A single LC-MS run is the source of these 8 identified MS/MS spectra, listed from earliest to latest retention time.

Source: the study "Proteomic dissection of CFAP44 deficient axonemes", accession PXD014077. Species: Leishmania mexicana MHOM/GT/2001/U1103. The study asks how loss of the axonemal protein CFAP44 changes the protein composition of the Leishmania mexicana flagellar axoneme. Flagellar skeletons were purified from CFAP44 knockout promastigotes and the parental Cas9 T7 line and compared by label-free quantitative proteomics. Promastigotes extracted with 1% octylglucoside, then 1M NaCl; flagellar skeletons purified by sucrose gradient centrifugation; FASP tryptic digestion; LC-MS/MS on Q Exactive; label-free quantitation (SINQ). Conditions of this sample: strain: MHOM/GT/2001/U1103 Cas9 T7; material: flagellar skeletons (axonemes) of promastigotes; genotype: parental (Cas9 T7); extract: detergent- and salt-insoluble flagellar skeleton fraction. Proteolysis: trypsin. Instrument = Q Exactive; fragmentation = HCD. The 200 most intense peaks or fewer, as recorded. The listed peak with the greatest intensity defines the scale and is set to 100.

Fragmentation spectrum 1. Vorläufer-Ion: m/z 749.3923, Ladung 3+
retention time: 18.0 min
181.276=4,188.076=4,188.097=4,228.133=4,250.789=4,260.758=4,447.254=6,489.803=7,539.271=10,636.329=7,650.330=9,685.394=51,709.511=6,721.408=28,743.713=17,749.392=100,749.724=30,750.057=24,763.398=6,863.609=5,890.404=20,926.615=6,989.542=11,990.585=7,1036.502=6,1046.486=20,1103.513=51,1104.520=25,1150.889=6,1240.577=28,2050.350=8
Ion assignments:
y(9) 890.404
y(11) 1046.486
y(12) 1103.513
y(13) 1240.577
b(7)(2+) 447.254
b(6)-NH3 763.398
prec-NH3(3+) 743.713
prec(3+) 749.392
prec(3+) isotope 749.724
prec(3+) 2nd isotope 750.057
y(12) isotope 1104.520
Candidates:
#1 RRPNQQLLHGGVGNNTGSANR	probable
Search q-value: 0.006; Protein: EIF3-interacting protein-like protein (LMXM_36_0250, E9ASE2); Organism: Leishmania mexicana; Neutral mass: 2245.155 Da; Order not fixed by the main ion series: R1-L7, G11-V12, G13-R21

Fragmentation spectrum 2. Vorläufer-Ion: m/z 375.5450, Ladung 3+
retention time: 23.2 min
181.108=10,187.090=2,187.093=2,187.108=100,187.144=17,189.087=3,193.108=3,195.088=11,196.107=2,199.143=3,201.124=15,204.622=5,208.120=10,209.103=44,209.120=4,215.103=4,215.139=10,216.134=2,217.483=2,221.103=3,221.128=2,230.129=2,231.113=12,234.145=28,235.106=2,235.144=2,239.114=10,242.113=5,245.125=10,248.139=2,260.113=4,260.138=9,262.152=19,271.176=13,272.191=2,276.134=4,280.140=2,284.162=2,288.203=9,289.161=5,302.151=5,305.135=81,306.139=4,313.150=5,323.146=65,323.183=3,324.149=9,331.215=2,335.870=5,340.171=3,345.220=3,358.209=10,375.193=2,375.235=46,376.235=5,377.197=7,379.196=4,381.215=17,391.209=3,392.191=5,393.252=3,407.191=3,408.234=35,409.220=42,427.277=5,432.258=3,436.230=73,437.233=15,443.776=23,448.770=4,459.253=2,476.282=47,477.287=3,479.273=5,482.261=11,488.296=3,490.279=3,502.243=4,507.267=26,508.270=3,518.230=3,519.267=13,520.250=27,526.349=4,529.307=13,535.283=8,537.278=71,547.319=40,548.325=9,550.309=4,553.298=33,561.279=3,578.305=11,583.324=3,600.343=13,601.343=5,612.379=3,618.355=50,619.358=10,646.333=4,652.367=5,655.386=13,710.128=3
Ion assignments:
y(2) 288.203
y(4) 476.282
y(5) 547.319
y(6) 618.355
b(2) 209.103
b(3) 323.146
b(4) 436.230
b(5) 507.267
b(6) 578.305
y(2)-NH3 271.176
y(3)-NH3 358.209
y(4)-NH3 459.253
y(4)-NH3(2+) 230.129
y(5)-H2O 529.307
y(6)-H2O 600.343
b(3)-H2O 305.135
b(6)-NH3 561.279
a(2) 181.108
a(4) 408.234
a(5) 479.273
a(6) 550.309
int(TS) 189.087
int(SI) 201.124
b(3)-H2O isotope 306.139
b(3) isotope 324.149
b(4) isotope 437.233
y(4) isotope 477.287
b(5) isotope 508.270
y(5) isotope 548.325
y(6)-H2O isotope 601.343
y(6) isotope 619.358
Candidates:
#1 HANIAAATSIR	secure
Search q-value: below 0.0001; Protein: Dynein regulatory complex protein 1 C-terminal domain-containing protein (LMXM_36_6590, E9AU95); Organism: Leishmania mexicana; Neutral mass: 1123.613 Da; Order not fixed by the main ion series: H1-A2, T8-S9, I10-R11

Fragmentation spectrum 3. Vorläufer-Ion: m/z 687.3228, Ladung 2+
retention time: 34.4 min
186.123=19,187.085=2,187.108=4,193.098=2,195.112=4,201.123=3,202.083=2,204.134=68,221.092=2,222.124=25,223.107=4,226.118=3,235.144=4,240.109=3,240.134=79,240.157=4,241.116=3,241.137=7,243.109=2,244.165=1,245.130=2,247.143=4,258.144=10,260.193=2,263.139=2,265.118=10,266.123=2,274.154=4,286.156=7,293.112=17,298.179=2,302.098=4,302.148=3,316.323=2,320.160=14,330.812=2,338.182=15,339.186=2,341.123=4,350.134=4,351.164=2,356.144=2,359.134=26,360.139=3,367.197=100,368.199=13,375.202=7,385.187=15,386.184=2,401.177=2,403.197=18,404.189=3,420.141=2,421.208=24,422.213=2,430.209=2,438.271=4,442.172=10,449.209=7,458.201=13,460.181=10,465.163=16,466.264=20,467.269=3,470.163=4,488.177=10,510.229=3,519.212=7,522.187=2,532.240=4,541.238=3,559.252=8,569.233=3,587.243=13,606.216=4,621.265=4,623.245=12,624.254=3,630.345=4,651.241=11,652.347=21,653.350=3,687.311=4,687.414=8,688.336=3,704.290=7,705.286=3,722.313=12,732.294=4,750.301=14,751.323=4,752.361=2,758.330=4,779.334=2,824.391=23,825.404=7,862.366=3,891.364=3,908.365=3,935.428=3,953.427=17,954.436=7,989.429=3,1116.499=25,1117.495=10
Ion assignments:
y(2) 204.134
y(3) 367.197
y(4) 466.264
y(5) 652.347
y(7) 824.391
y(8) 953.427
y(9) 1116.499
b(2) 258.144
b(3) 421.208
b(7) 908.365
y(2)-H2O 186.123
y(2)-NH3 187.108
y(8)-H2O 935.428
b(2)-H2O 240.134
b(2)-NH3 241.116
b(3)-H2O 403.197
b(3)-NH3 404.189
b(4)-H2O 532.240
b(6)-H2O 704.290
b(7)-NH3 891.364
b(8)-H2O 989.429
int(YG-CO) 193.098
int(YG) 221.092
int(VY-CO) 235.144
int(VY) 263.139
int(YE-CO) 265.118
int(WV) 286.156
int(YE) 293.112
int(EGD) 302.098
int(VYG) 320.160
int(YEG) 350.134
int(GDW) 359.134
int(GDWV) 458.201
int(YEGD) 465.163
int(EGDW) 488.177
b(2)-H2O isotope 241.137
int(YE-CO) isotope 266.123
int(GDW) isotope 360.139
y(3) isotope 368.199
b(3) isotope 422.213
y(4) isotope 467.269
y(5) isotope 653.350
y(8) isotope 954.436
y(9) isotope 1117.495
Candidates:
#1 EKYEGDWVYGK	secure
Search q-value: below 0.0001; Protein: MORN repeat-containing protein 1 (LMXM_29_3310, E9B1A6); Organism: Leishmania mexicana; Neutral mass: 1372.631 Da; Order not fixed by the main ion series: E1-K2, G5-D6, G10-K11

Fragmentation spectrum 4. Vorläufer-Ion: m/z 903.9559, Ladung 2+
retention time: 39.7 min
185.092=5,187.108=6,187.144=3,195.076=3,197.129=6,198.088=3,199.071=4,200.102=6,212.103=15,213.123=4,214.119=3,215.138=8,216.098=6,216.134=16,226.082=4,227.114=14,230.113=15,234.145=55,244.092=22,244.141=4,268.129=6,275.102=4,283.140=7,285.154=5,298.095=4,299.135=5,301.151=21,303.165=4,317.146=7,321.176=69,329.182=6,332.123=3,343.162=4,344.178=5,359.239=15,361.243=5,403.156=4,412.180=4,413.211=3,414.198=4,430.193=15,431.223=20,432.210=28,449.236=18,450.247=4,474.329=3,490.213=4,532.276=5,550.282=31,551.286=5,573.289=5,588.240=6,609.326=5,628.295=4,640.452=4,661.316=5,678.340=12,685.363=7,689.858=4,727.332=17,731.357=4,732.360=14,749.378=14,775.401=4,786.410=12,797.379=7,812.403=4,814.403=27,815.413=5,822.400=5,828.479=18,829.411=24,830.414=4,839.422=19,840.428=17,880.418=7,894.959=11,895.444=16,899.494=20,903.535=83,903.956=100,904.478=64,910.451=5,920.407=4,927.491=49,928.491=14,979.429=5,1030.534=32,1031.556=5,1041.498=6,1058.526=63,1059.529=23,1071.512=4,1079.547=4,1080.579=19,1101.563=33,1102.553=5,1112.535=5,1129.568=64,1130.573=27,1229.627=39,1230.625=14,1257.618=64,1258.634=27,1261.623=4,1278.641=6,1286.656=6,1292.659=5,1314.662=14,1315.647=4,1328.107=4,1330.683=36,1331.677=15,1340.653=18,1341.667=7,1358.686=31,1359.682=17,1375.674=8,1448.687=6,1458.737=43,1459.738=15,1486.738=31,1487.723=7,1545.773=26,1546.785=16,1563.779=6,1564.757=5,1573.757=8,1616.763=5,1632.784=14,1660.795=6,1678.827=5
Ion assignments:
y(2) 234.145
y(3) 321.176
y(4) 449.236
y(5) 550.282
y(6) 678.340
y(7) 749.378
y(8) 880.418
y(11) 1278.641
b(2) 187.108
b(3) 301.151
b(4) 430.193
b(6) 685.363
b(7) 814.403
b(8) 927.491
b(9) 1058.526
b(10) 1129.568
b(11) 1257.618
b(12) 1358.686
b(13) 1486.738
b(14) 1573.757
b(15) 1660.795
y(2)-H2O 216.134
y(3)-H2O 303.165
y(4)-H2O 431.223
y(4)-NH3 432.210
y(5)-H2O 532.276
y(6)-NH3 661.316
y(7)-NH3 732.360
y(11)-NH3 1261.623
b(3)-H2O 283.140
b(4)-H2O 412.180
b(7)-NH3 797.379
b(8)-NH3 910.451
b(9)-NH3 1041.498
b(10)-NH3 1112.535
b(12)-H2O 1340.653
a(7) 786.410
a(8) 899.494
a(9) 1030.534
a(11) 1229.627
a(12) 1330.683
a(13) 1458.737
a(14) 1545.773
prec-H2O(2+) 894.959
prec-NH3(2+) 895.444
prec(2+) 903.956
int(QS-H2O) 198.088
int(AQ) 200.102
int(QT-H2O) 212.103
int(VN) 214.119
int(QS) 216.098
int(NE-H2O) 226.082
int(QT) 230.113
int(NE) 244.092
int(TQS-H2O) 299.135
int(TQS) 317.146
int(VNE) 343.162
y(5) isotope 551.286
b(7) isotope 815.413
b(8) isotope 928.491
b(9) isotope 1059.529
b(10) isotope 1130.573
a(11) isotope 1230.625
a(12) isotope 1331.677
b(12)-H2O isotope 1341.667
b(12) isotope 1359.682
a(13) isotope 1459.738
a(14) isotope 1546.785
Candidates:
#1 SVNEVREIMAQTQSSK	secure
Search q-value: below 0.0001; Protein: Uncharacterized protein (LMXM_08_1100, E9AMI0); Organism: Leishmania mexicana; Neutral mass: 1805.897 Da; Order not fixed by the main ion series: S1-V2

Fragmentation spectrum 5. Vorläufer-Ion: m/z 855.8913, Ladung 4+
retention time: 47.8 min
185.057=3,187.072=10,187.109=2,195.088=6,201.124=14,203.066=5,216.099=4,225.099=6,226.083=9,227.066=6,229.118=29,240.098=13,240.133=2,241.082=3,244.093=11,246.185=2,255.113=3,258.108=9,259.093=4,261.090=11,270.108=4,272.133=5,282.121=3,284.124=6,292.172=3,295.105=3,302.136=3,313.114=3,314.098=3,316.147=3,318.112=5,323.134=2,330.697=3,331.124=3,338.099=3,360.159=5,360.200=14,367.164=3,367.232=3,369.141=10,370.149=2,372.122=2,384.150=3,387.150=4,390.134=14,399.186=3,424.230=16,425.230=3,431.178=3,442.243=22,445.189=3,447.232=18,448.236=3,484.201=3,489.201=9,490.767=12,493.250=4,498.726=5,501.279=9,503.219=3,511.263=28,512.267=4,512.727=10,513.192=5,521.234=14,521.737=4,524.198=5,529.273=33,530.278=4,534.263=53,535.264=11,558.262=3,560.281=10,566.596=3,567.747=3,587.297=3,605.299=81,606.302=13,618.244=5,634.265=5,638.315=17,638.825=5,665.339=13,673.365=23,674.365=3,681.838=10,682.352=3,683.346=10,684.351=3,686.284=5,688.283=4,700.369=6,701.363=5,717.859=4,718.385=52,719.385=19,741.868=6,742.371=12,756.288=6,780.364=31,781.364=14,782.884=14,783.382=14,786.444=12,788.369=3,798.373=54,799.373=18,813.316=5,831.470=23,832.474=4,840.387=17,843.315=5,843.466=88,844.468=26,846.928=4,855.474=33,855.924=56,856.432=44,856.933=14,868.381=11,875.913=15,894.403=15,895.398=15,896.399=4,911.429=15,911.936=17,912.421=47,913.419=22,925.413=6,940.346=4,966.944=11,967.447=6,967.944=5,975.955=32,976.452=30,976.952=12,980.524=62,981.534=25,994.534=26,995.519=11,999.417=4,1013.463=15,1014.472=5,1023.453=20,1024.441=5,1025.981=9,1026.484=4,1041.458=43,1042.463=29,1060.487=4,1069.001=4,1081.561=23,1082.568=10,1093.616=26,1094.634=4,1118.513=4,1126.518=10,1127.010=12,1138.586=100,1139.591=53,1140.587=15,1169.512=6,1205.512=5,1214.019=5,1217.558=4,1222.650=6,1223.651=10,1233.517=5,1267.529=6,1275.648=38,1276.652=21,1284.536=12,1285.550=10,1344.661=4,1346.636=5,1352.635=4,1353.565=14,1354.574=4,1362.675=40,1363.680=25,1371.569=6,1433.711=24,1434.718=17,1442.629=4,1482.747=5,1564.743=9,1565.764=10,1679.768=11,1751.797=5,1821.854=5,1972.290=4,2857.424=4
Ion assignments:
y(3) 360.200
y(4) 447.232
y(5) 534.263
y(6) 605.299
y(7) 718.385
y(8) 831.470
y(9) 994.534
y(10) 1081.561
y(11) 1138.586
y(12) 1275.648
y(13) 1362.675
y(13)(2+) 681.838
y(14) 1433.711
y(15) 1564.743
y(15)(2+) 782.884
y(16) 1679.768
y(16)(2+) 840.387
y(17)(2+) 875.913
y(18) 1821.854
y(18)(2+) 911.429
y(19)(2+) 975.955
y(21)(2+) 1069.001
y(22)(2+) 1126.518
b(2) 187.072
b(4) 442.243
b(5) 529.273
b(7) 683.346
b(8) 798.373
b(9) 912.421
b(10) 1041.458
b(10)(2+) 521.234
b(11) 1169.512
b(12) 1284.536
b(13) 1371.569
b(13)(2+) 686.284
b(24)(2+) 1214.019
y(2)-NH3 272.133
y(6)-H2O 587.297
y(7)-H2O 700.369
y(7)-NH3 701.363
y(13)-H2O 1344.661
y(19)-H2O(2+) 966.944
y(21)-NH3(2+) 1060.487
b(4)-H2O 424.230
b(5)-H2O 511.263
b(7)-H2O 665.339
b(8)-H2O 780.364
b(9)-H2O 894.403
b(10)-H2O 1023.453
b(10)-NH3 1024.441
b(10)-NH3(2+) 512.727
b(12)-NH3 1267.529
b(12)-NH3(2+) 634.265
b(13)-H2O 1353.565
b(24)-NH3(2+) 1205.512
a(5) 501.279
a(10) 1013.463
int(DS-H2O) 185.057
int(SV) 187.109
int(HG) 195.088
int(DS) 203.066
int(NE-CO) 216.099
int(SH) 225.099
int(NE-H2O) 226.083
int(EQ-H2O) 240.098
int(NE) 244.093
int(EQ) 258.108
int(PGD) 270.108
int(SHG) 282.121
int(DSV-H2O) 284.124
int(DSV) 302.136
int(QDS-H2O) 313.114
int(SVE) 316.147
int(ADM) 318.112
int(QDS) 331.124
int(PGDN) 384.150
int(EAAD) 387.150
int(DSVE) 431.178
int(PGDNE) 513.192
b(4)-H2O isotope 425.230
y(4) isotope 448.236
b(5)-H2O isotope 512.267
b(10)(2+) isotope 521.737
b(5) isotope 530.278
y(5) isotope 535.264
y(6) isotope 606.302
b(7) isotope 684.351
y(7) isotope 719.385
b(8)-H2O isotope 781.364
y(15)(2+) isotope 783.382
b(8) isotope 799.373
y(8) isotope 832.474
y(18)(2+) isotope 911.936
b(9) isotope 913.419
y(19)-H2O(2+) isotope 967.447
y(19)-H2O(2+) 2nd isotope 967.944
y(19)(2+) isotope 976.452
y(19)(2+) 2nd isotope 976.952
a(10) isotope 1014.472
b(10) isotope 1042.463
y(10) isotope 1082.568
y(22)(2+) isotope 1127.010
y(11) isotope 1139.591
y(11) 2nd isotope 1140.587
y(12) isotope 1276.652
b(12) isotope 1285.550
b(13)-H2O isotope 1354.574
y(13) isotope 1363.680
y(14) isotope 1434.718
Candidates:
#1 EGVRSPGDNEQDSVEAADMASHGSYLLASSANR	secure
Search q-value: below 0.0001; Protein: Adenylate kinase (LMXM_13_1350, E9APF9); Organism: Leishmania mexicana; Neutral mass: 3419.536 Da; Order not fixed by the main ion series: E1-G2, V3-R4, P6-G7, A31-R33
Another precursor seems to contribute: VEMEELHGILQQER, charge 2, m/z 855.93; its peaks: b(2) 229.118, b(3) 360.159, b(4) 489.201, y(4) 560.281, b(5) 618.244, y(5) 673.365, y(6) 786.444, y(7) 843.466, b(7) 868.381, b(8) 925.413, y(8) 980.524, y(9) 1093.616, y(10) 1222.650

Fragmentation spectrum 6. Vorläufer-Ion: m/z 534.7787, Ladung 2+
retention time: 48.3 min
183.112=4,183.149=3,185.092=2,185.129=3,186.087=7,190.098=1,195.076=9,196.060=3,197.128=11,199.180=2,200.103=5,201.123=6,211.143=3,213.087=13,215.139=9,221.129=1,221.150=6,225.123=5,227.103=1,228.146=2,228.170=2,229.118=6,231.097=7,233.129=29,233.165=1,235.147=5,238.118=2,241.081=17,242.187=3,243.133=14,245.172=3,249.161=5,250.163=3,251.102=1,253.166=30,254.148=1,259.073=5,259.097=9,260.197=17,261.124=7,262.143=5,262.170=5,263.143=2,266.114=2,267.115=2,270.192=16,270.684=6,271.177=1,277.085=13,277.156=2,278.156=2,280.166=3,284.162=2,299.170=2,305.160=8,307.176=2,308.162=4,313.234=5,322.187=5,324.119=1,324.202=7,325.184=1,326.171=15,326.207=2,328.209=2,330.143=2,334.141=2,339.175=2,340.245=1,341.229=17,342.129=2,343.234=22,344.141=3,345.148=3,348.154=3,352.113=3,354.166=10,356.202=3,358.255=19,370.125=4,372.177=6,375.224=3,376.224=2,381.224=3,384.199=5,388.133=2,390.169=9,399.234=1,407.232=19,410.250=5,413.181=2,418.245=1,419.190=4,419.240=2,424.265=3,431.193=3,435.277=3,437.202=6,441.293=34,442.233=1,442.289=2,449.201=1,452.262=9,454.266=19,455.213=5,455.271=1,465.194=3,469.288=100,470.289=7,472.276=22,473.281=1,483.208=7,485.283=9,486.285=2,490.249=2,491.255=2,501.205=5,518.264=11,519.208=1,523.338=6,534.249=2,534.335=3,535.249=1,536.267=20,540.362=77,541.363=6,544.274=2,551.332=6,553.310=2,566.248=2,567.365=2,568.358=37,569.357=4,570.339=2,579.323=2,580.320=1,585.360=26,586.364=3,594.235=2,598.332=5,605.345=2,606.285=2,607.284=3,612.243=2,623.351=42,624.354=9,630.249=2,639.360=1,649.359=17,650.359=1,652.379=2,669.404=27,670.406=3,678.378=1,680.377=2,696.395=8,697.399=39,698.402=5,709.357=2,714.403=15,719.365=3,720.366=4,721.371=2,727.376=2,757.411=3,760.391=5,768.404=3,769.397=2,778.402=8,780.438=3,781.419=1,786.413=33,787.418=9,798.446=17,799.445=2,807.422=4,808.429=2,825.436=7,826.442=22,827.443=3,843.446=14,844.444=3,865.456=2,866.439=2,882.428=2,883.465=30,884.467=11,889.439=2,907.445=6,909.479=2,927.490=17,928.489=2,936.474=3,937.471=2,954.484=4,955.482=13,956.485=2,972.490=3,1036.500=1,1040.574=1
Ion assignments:
y(2) 322.187
y(5) 623.351
y(6) 786.413
y(7) 883.465
y(7)(2+) 442.233
b(2) 186.087
y(2)-NH3 305.160
y(3)-NH3 418.245
y(5)-H2O 605.345
y(6)-H2O 768.404
y(7)-H2O 865.456
y(7)-NH3 866.439
y(8)-H2O(2+) 490.249
b(3)-NH3 266.114
y(5) isotope 624.354
y(6) isotope 787.418
y(7) isotope 884.467
Candidates:
#1 ANPYSTIFR	probable
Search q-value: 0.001; Protein: Uncharacterized protein (LMXM_33_2940, E9B583); Organism: Leishmania mexicana; Neutral mass: 1067.543 Da; Order not fixed by the main ion series: A1-N2, S5-I7, F8-R9
Another precursor seems to contribute: LRAQVEEELEM[Oxidation]LK, charge 3, m/z 535.28; its peaks: y(2) 260.197, b(2) 270.192, b(3) 341.229, y(3) 407.232, b(4) 469.288, b(5) 568.358, y(5) 649.359, b(6) 697.399, y(6) 778.402, b(7) 826.442, y(7) 907.445, b(8) 955.482

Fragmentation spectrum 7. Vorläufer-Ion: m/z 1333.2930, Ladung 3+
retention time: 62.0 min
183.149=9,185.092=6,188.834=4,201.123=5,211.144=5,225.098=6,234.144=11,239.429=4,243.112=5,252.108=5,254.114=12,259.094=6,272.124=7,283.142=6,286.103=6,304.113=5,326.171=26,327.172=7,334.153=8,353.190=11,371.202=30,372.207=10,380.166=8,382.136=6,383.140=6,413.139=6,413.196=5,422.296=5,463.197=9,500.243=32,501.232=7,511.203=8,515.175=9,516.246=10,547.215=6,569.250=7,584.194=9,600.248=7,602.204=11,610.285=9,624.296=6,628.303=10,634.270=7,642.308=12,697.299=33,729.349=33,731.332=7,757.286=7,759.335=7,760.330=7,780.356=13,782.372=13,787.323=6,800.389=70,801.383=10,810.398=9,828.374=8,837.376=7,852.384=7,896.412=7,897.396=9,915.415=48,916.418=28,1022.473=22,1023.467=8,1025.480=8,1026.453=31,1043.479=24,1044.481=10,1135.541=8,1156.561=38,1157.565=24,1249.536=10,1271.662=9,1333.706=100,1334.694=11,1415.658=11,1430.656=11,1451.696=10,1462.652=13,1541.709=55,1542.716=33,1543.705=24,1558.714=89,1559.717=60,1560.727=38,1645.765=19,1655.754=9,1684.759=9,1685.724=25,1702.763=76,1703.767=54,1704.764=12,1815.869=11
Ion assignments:
y(2) 234.144
y(3) 371.202
y(4) 500.243
y(5) 628.303
y(6) 729.349
y(7) 800.389
y(8) 915.415
y(9) 1043.479
y(10) 1156.561
y(13)(2+) 731.332
y(14) 1558.714
y(15) 1645.765
y(16) 1702.763
y(17) 1815.869
b(3) 304.113
b(14) 1541.709
y(3)-H2O 353.190
y(5)-H2O 610.285
y(7)-H2O 782.372
y(8)-H2O 897.396
y(9)-H2O 1025.480
y(9)-NH3 1026.453
y(16)-H2O 1684.759
y(16)-NH3 1685.724
b(3)-H2O 286.103
b(5)-NH3 515.175
b(6)-NH3 602.204
b(8)-NH3 828.374
int(PL-CO) 183.149
int(SP) 185.092
int(SL) 201.123
int(PL) 211.144
int(HS) 225.098
int(HN) 252.108
int(SPS-H2O) 254.114
int(SPS) 272.124
int(PLD) 326.171
int(HNQ) 380.166
int(PSSML) 516.246
int(PLD) isotope 327.172
y(3) isotope 372.207
y(8) isotope 916.418
y(9) isotope 1044.481
y(10) isotope 1157.565
b(14) isotope 1542.716
y(14) isotope 1559.717
y(14) 2nd isotope 1560.727
y(16) isotope 1703.767
y(16) 2nd isotope 1704.764
Candidates:
#1 STDNNSLLSVMHNQPLDSSAAIGSPSSMLQDATQEHSK	probable
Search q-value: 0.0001; Protein: Cilia- and flagella-associated protein 61 N-terminal domain-containing protein (LMXM_26_0650, E9AY44); Organism: Leishmania mexicana; Neutral mass: 3996.857 Da; Order not fixed by the main ion series: S1-D3, N4-Q14, P15-A21, S26-M28, S37-K38

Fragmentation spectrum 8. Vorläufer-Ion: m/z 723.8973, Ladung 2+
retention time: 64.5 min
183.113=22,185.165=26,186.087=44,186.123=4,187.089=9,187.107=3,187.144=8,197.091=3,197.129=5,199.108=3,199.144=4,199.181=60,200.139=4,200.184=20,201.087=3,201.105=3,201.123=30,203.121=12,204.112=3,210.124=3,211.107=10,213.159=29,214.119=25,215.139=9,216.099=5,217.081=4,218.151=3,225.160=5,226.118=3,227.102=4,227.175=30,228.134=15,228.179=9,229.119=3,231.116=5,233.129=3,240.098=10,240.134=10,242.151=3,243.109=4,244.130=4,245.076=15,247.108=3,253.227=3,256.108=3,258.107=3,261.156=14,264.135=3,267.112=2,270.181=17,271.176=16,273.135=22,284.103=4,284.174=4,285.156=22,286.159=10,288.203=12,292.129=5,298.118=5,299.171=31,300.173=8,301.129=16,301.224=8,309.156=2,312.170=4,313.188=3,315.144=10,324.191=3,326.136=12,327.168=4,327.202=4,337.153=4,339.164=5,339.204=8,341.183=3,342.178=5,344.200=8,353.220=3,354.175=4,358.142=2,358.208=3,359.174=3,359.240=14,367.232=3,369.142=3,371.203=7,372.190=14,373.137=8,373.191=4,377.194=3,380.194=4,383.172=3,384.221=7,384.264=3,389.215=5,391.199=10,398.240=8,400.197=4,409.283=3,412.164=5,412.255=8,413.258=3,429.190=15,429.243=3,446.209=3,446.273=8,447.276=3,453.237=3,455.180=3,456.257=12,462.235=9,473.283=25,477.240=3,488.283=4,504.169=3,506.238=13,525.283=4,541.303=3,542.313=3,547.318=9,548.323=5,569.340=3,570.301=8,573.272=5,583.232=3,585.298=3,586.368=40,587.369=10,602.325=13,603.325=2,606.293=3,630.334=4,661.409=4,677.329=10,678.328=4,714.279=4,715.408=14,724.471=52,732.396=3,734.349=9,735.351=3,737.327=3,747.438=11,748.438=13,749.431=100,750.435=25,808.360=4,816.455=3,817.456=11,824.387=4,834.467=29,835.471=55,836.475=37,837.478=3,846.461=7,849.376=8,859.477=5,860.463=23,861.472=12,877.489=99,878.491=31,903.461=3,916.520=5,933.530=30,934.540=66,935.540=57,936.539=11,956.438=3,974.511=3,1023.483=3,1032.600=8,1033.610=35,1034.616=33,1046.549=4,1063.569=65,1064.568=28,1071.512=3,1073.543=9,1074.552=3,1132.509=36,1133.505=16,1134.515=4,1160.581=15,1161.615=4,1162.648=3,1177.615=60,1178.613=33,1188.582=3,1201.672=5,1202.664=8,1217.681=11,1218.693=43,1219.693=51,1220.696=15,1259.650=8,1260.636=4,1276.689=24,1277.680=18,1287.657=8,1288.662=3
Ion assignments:
y(2) 288.203
y(3) 359.240
y(4) 473.283
y(5) 586.368
y(6) 749.431
y(7) 877.489
y(8) 1063.569
y(9) 1177.615
y(10) 1276.689
b(3) 270.181
b(4) 384.221
b(5) 570.301
b(8) 974.511
y(2)-NH3 271.176
y(4)-NH3 456.257
y(5)-NH3 569.340
y(7)-NH3 860.463
y(8)-NH3 1046.549
y(9)-NH3 1160.581
y(10)-NH3 1259.650
y(10)-NH3(2+) 630.334
a(5) 542.313
int(LNA) 299.171
int(VVN) 313.188
int(YLN) 391.199
int(VNW) 400.197
int(LNAL) 412.255
int(NWQ) 429.190
int(YLNA) 462.235
int(LNA) isotope 300.173
int(LNAL) isotope 413.258
y(5) isotope 587.369
y(6) isotope 750.435
y(7)-NH3 isotope 861.472
y(7) isotope 878.491
y(8) isotope 1064.568
y(9) isotope 1178.613
Candidates:
#1 AVVNWQYLNALR	secure
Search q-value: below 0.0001; Protein: Nucleolar complex protein 2 (LMXM_18_1610, E9ARU5); Organism: Leishmania mexicana; Neutral mass: 1445.780 Da; Order not fixed by the main ion series: A1-V2, L11-R12
Another precursor seems to contribute: EVDEQMLNVQNK, charge 2, m/z 723.85; its peaks: b(2) 229.119, y(2) 261.156, y(3) 389.215, y(4) 488.283, y(5) 602.325, y(6) 715.408